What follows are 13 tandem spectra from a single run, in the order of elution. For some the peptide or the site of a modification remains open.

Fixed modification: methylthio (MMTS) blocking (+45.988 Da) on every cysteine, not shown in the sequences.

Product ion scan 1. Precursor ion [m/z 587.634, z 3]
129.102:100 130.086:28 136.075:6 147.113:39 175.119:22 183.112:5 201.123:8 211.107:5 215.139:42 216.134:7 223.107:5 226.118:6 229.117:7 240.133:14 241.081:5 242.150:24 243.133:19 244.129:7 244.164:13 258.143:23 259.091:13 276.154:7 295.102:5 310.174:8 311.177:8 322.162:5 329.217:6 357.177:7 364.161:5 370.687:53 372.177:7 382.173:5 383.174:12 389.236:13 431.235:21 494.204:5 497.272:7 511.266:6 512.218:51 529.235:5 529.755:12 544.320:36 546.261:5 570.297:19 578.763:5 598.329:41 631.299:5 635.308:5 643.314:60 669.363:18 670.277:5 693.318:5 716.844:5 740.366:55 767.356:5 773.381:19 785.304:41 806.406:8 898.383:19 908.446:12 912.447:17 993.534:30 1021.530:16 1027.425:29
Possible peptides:
1. SKIQDKEGIPPDQQR plus a sodium ion in place of a proton (+21.982 Da), site not determined (prob. 90%)
Observed mass: 1759.880 Da
Peak labels:
| m/z | ion |
|---|---|
| 175.119 | y1 |
| 431.235 | y3 |
| 546.261 | y4 |
| 643.314 | y5 |
| 322.162 | y5^2 |
| 740.366 | y6 |
| 370.687 | y6^2 |
| 716.844 | y12^2 |
| 773.381 | y13^2 |
| 216.134 | b2 |
| 329.217 | b3 |
| 908.446 | b8 |
| 1021.530 | b9 |
| 511.266 | b9^2 |
| 529.235 | y4-NH3 |
| 993.534 | a9 |
| 357.177 | internal IQD |

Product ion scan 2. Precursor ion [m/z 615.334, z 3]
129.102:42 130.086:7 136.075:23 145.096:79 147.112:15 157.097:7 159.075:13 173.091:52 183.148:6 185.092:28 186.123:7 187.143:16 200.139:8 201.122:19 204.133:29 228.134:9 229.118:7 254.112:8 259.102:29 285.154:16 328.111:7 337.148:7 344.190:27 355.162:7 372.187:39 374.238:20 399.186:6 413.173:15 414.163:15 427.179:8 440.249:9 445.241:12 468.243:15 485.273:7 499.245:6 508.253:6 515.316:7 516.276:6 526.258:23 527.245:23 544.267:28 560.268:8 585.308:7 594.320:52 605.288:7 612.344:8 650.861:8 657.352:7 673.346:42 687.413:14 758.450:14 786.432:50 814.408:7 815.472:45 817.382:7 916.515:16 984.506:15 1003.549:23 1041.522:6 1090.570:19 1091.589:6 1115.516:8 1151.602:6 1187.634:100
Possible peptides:
1. TASGNIIPSSTGAAK(gg)AVGK (prob. 85%)
2. something unlisted (prob. 15%)
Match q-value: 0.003
Observed mass: 1842.980 Da
Peak labels:
| m/z | ion |
|---|---|
| 147.112 | y1 |
| 204.133 | y2 |
| 374.238 | y4 |
| 687.413 | y6 |
| 758.450 | y7 |
| 815.472 | y8 |
| 916.515 | y9 |
| 1003.549 | y10 |
| 1090.570 | y11 |
| 1187.634 | y12 |
| 594.320 | y12^2 |
| 650.861 | y13^2 |
| 173.091 | b2 |
| 544.267 | b6 |
| 657.352 | b7 |
| 129.102 | y1-H2O |
| 130.086 | y1-NH3 |
| 186.123 | y2-H2O |
| 585.308 | y12-H2O^2 |
| 413.173 | b5-H2O |
| 414.163 | b5-NH3 |
| 526.258 | b6-H2O |
| 527.245 | b6-NH3 |
| 145.096 | a2 |
| 516.276 | a6 |
| 157.097 | internal VG |
| 159.075 | internal AS |
| 185.092 | internal PS |
| 200.139 | internal NI-CO |
| 228.134 | internal NI |
| 259.102 | internal SGN |
| 285.154 | internal GNI |
| 372.187 | internal SGNI |

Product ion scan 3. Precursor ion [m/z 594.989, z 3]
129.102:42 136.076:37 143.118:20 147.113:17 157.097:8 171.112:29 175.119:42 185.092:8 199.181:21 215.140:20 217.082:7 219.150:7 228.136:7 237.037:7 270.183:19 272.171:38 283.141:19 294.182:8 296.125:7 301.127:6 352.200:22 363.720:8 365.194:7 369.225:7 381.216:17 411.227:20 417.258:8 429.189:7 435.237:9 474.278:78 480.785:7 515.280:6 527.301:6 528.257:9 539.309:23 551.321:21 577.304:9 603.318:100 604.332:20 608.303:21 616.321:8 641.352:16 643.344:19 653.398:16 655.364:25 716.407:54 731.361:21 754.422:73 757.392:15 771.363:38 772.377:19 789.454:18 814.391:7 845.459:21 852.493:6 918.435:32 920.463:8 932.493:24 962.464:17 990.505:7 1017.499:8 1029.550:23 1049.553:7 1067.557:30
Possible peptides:
1. LLYHQVPSEIEGK(gg)R (prob. 90%)
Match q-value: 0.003
Observed mass: 1781.945 Da
Peak labels:
| m/z | ion |
|---|---|
| 175.119 | y1 |
| 417.258 | y2 |
| 474.278 | y3 |
| 603.318 | y4 |
| 716.407 | y5 |
| 845.459 | y6 |
| 932.493 | y7 |
| 1029.550 | y8 |
| 515.280 | y8^2 |
| 527.301 | b4 |
| 655.364 | b5 |
| 754.422 | b6 |
| 1067.557 | b9 |
| 1049.553 | b9-H2O |
| 199.181 | a2 |
| 157.097 | internal PS-CO |
| 185.092 | internal PS |
| 217.082 | internal SE |
| 228.136 | internal QV |
| 365.194 | internal HQV |
| 429.189 | internal YHQ |
| 528.257 | internal YHQV |
| 136.076 | imm. Y |

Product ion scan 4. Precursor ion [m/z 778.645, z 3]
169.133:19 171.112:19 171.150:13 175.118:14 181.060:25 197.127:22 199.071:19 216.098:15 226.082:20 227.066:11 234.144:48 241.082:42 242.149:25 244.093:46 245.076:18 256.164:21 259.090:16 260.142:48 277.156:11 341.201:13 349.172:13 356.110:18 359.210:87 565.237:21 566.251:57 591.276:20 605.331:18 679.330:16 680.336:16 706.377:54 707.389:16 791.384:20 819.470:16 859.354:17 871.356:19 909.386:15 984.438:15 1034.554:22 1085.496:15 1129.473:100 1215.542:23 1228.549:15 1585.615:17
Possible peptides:
1. EDEENNMNEVGYDDIGGCRK at M+1 (prob. 80%)
2. something unlisted (prob. 20%)
Observed mass: 2332.913 Da (M+1 peak)
Peak labels:
| m/z | ion |
|---|---|
| 566.251 | y5 |
| 679.330 | y6 |
| 909.386 | y8 |
| 1129.473 | y10 |
| 565.237 | y10^2 |
| 1228.549 | y11 |
| 245.076 | b2 |
| 227.066 | b2-H2O |
| 356.110 | b3-H2O |
| 680.336 | y6 M+1 |

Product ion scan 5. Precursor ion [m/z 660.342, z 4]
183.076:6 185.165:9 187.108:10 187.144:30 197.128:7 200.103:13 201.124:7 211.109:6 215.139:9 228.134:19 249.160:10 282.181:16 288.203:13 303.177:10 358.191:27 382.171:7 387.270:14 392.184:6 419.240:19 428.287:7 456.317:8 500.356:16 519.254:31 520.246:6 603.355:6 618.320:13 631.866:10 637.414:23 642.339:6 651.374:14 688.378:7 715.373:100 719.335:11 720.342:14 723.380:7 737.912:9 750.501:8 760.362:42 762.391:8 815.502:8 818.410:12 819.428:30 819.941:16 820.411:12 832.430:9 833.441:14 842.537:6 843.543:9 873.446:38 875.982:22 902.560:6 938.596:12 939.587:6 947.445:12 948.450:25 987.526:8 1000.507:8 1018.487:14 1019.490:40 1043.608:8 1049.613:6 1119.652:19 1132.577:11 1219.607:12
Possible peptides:
1. RYVPEDIPKPDWAANGLPVSEQR at M+1 (prob. 55%)
2. RYVPEDIPKPDWAAN(deam)GLPVSEQR (prob. 35%)
From protein: Methionine aminopeptidase 1 (MAP1, Q01662)
Species: Saccharomyces cerevisiae
Observed mass: 2637.339 Da (M+1 peak)
Peak labels (best match):
| m/z | ion |
|---|---|
| 303.177 | y2 |
| 519.254 | y4 |
| 618.320 | y5 |
| 715.373 | y6 |
| 358.191 | y6^2 |
| 419.240 | b3 |
| 760.362 | b6 |
| 873.446 | b7 |

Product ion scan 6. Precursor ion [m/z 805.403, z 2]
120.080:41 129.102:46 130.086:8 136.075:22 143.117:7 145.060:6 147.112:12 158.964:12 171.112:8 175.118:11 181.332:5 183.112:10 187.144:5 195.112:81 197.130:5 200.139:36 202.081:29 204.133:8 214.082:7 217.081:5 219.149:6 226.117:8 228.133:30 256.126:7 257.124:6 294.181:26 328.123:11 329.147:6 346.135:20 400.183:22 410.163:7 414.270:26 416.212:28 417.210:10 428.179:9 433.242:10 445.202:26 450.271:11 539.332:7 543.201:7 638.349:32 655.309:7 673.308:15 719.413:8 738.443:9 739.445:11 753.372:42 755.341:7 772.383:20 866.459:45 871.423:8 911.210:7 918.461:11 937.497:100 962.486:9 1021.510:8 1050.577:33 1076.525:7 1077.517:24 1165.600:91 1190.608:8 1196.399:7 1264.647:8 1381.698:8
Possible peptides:
1. GSSNVDIAIDSTGVFK (prob. 99%)
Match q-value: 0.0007
From protein: Glyceraldehyde-3-phosphate dehydrogenase 3 (TDH3, P00359)
Species: Saccharomyces cerevisiae
Observed mass: 1608.791 Da
Peak labels:
| m/z | ion |
|---|---|
| 147.112 | y1 |
| 294.181 | y2 |
| 450.271 | y4 |
| 638.349 | y6 |
| 753.372 | y7 |
| 866.459 | y8 |
| 937.497 | y9 |
| 1050.577 | y10 |
| 1165.600 | y11 |
| 145.060 | b2 |
| 346.135 | b4 |
| 445.202 | b5 |
| 673.308 | b7 |
| 129.102 | y1-H2O |
| 130.086 | y1-NH3 |
| 433.242 | y4-NH3 |
| 214.082 | b3-H2O |
| 328.123 | b4-H2O |
| 428.179 | b5-NH3 |
| 543.201 | b6-NH3 |
| 655.309 | b7-H2O |
| 417.210 | a5 |
| 202.081 | internal SN |
| 329.147 | internal NVD |
| 120.080 | imm. F |

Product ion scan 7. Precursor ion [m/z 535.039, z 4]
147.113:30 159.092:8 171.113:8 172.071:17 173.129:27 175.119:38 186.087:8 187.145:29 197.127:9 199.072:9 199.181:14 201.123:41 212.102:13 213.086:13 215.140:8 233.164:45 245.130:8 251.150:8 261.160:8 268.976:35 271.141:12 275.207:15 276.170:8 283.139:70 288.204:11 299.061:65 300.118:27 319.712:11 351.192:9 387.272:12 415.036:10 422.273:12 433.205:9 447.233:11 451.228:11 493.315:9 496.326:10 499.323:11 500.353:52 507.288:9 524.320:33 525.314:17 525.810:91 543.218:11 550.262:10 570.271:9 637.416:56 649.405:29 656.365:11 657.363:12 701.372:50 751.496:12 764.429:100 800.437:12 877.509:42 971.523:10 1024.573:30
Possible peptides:
1. KIPGGAMEESLFIN(deam)GVAFKK (prob. 90%)
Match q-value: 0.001
From protein: T-complex protein 1 subunit eta (CCT7, P42943)
Species: Saccharomyces cerevisiae
Observed mass: 2136.127 Da
Peak labels:
| m/z | ion |
|---|---|
| 147.113 | y1 |
| 275.207 | y2 |
| 422.273 | y3 |
| 493.315 | y4 |
| 649.405 | y6 |
| 764.429 | y7 |
| 877.509 | y8 |
| 1024.573 | y9 |
| 524.320 | b6 |
| 507.288 | b6-NH3 |
| 496.326 | a6 |
| 186.087 | internal GGA |
| 212.102 | internal PGG |
| 283.139 | internal PGGA |
| 433.205 | internal FIN(deam)G |
| 543.218 | internal PGGAME |

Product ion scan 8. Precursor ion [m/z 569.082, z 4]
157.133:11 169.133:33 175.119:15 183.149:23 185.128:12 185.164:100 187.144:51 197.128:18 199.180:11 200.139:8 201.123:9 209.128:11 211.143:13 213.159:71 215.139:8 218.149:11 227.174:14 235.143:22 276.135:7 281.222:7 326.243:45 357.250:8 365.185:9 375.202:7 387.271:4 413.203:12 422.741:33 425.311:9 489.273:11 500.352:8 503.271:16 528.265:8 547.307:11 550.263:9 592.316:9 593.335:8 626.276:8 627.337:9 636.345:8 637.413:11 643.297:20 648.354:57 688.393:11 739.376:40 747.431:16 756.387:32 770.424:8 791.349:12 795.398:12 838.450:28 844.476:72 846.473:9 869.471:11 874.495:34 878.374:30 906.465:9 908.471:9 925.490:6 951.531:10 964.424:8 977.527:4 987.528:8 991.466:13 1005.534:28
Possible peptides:
1. VLLVPLSN(deam)HKDLVPVTTEVAK (prob. 70%)
2. something unlisted (prob. 30%)
Observed mass: 2272.299 Da
Peak labels:
| m/z | ion |
|---|---|
| 218.149 | y2 |
| 547.307 | y5 |
| 648.354 | y6 |
| 844.476 | y8 |
| 422.741 | y8^2 |
| 213.159 | b2 |
| 326.243 | b3 |
| 425.311 | b4 |
| 200.139 | y2-H2O |
| 201.123 | y2-NH3 |
| 185.164 | a2 |
| 413.203 | internal PLSN(deam) |
| 528.265 | internal PVTTE |
| 550.263 | internal PLSN(deam)H |
| 627.337 | internal PVTTEV |

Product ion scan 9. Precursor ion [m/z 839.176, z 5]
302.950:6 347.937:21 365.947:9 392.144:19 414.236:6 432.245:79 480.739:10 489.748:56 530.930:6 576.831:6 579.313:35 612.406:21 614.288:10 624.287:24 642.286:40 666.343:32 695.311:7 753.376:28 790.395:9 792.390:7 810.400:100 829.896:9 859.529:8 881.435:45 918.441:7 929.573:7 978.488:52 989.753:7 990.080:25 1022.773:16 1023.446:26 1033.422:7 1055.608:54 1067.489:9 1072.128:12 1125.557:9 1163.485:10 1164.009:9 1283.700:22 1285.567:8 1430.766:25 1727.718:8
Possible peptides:
1. FEDIHPYSVSYSWDKQVEDEDHMEVFPAGSSFPSTK at M+1 (prob. 60%)
2. FEDIHPYSVSYSWDKQ(deam)VEDEDHMEVFPAGSSFPSTK (prob. 20%)
3. something unlisted (prob. 20%)
Observed mass: 4190.844 Da (M+1 peak)
Peak labels (best match):
| m/z | ion |
|---|---|
| 432.245 | y4 |
| 579.313 | y5 |
| 666.343 | y6 |
| 753.376 | y7 |
| 810.400 | y8 |
| 881.435 | y9 |
| 978.488 | y10 |
| 489.748 | y10^2 |
| 1125.557 | y11 |
| 392.144 | b3 |
| 642.286 | b5 |
| 989.753 | b24^3 |
| 1022.773 | b25^3 |
| 414.236 | y4-H2O |
| 792.390 | y8-H2O |
| 480.739 | y10-H2O^2 |
| 990.080 | b24^3 M+1 |

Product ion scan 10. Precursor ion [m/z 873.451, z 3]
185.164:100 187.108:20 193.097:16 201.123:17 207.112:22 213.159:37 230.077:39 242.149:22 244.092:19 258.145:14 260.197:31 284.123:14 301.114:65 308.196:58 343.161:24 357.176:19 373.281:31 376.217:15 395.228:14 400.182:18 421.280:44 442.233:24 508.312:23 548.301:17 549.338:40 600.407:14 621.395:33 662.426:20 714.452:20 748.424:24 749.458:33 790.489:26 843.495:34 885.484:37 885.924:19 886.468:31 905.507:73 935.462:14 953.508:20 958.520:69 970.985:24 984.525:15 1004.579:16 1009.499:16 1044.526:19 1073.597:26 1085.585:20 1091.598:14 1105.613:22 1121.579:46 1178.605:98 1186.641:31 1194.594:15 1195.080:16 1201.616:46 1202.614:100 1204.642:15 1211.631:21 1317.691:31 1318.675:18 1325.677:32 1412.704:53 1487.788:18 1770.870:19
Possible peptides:
1. DQPSVGVTTAFSILDTLKSM(ox)SYLK at M+1 (prob. 20%)
2. YLVQHKM(ox)VDAVVTSAGGVEEDLIK at M+1 (prob. 10%)
3. something unlisted (prob. 70%)
Observed mass: 2617.331 Da (M+1 peak)
Peak labels (best match):
| m/z | ion |
|---|---|
| 260.197 | y2 |
| 1201.616 | y10 |
| 244.092 | b2 |
| 1178.605 | y22-H2O^2 |
| 1202.614 | y10 M+1 |

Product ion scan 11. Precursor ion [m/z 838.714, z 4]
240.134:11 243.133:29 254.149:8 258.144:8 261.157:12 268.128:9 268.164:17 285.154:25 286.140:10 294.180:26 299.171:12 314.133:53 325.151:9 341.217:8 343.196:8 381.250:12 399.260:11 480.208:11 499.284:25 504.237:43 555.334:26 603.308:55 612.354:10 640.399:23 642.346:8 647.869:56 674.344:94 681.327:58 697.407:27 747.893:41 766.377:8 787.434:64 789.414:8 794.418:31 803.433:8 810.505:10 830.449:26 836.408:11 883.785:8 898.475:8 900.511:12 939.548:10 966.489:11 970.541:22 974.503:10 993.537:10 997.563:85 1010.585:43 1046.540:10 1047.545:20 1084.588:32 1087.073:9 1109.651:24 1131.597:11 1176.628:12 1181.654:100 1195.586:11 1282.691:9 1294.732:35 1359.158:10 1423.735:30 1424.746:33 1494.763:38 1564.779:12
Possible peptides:
1. LAVNLVPFPRLHFFMVGYAPLTAIGSQSFR at M+3 (prob. 45%)
2. something unlisted (prob. 55%)
Observed mass: 3350.827 Da (M+3 peak)
Peak labels:
| m/z | ion |
|---|---|
| 681.327 | y6 |
| 794.418 | y7 |
| 966.489 | y9 |
| 1176.628 | y11 |
| 1087.073 | b19^2 |

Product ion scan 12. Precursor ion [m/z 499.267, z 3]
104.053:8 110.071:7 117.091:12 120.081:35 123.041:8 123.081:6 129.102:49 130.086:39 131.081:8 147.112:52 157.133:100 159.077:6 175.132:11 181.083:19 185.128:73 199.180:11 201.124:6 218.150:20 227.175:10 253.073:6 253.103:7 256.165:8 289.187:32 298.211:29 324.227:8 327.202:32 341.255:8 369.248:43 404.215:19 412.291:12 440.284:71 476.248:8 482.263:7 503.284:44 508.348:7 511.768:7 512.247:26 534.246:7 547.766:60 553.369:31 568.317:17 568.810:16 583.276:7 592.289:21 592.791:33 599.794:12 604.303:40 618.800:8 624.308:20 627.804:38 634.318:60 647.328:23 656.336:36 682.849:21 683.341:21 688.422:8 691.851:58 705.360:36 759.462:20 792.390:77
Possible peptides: unknown
Observed mass: 1494.779 Da

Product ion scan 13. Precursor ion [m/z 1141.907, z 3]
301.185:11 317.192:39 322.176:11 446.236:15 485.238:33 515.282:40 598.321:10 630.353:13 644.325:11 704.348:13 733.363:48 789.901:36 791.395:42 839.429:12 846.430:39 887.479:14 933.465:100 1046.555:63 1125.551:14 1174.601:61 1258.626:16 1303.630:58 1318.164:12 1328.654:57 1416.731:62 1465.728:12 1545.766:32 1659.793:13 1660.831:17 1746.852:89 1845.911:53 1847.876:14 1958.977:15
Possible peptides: unknown
Observed mass: 3422.699 Da

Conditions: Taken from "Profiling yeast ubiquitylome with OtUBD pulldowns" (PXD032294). Sample: Saccharomyces cerevisiae. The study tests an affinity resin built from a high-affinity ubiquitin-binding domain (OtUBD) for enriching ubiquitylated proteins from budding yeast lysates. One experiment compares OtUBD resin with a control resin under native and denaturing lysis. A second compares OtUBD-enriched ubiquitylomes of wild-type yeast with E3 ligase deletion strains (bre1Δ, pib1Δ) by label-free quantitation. Yeast grown in YPD to mid-log phase and lysed by cryogrinding with NEM. Lysate was native or urea-denatured, then pulled down with OtUBD or control resin and eluted with glycine pH 2.5. Proteins were MMTS-alkylated, trypsin-digested and analysed by LC-MS/MS on a Q Exactive. The protein sample was treated with trypsin for digestion. Spectra were acquired on Q Exactive.